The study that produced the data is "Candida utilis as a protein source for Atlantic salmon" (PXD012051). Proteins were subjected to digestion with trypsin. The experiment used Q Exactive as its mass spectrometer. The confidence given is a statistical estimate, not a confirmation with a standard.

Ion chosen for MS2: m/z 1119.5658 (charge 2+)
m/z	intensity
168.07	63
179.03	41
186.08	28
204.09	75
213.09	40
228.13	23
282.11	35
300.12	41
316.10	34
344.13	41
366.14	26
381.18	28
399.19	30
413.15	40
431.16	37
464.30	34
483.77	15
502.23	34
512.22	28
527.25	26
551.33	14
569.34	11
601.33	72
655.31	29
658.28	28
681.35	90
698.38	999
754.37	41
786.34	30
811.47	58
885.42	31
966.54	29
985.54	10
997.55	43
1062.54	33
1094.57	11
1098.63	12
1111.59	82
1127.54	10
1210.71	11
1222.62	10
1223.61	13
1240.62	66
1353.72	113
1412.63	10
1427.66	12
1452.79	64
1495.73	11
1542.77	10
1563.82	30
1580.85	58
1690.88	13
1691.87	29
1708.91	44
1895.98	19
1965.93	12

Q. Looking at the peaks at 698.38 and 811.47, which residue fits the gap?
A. The interval measures 113.09 and matches leucine or isoleucine (L/I), residue mass 113.08.

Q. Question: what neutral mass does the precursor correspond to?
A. First m/z − 1.00728, then × 2: 2237.117 Da.

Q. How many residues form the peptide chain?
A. Residues: 19.

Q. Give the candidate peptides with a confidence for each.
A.
1. MPDSVQQVLENWIPPLRSE | 99%

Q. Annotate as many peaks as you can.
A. int(PD) 213.09 | int(VQ) 228.13 | int(PDS-H2O) 282.11 | int(PDS) 300.12 | b3 344.13 | int(PDSV) 399.19 | b4-H2O 413.15 | b4 431.16 | int(PPLR) 464.30 | b5-H2O 512.22 | int(PDSVQ) 527.25 | int(PPLRS) 551.33 | y5 601.33 | b6 658.28 | y6-NH3 681.35 | y6 698.38 | b7 786.34 | y7 811.47 | b8 885.42 | y8 997.55 | y9-NH3 1094.57 | y9 1111.59 | b10 1127.54 | y10-H2O 1222.62 | y10-NH3 1223.61 | y10 1240.62 | y11 1353.72 | b12 1427.66 | y12 1452.79 | y13-NH3 1563.82 | y13 1580.85 | y14-H2O 1690.88 | y14-NH3 1691.87 | y14 1708.91

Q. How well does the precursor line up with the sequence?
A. The theoretical m/z is 1119.5648, which gives an error of +0.9 ppm.

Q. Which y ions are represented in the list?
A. y5, y6, y7, y8, y9, y10, y11, y12, y13 and y14.

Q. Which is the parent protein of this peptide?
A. Apolipoprotein B-100 (apoba, A0A1S3SQ44), residues 702 to 720.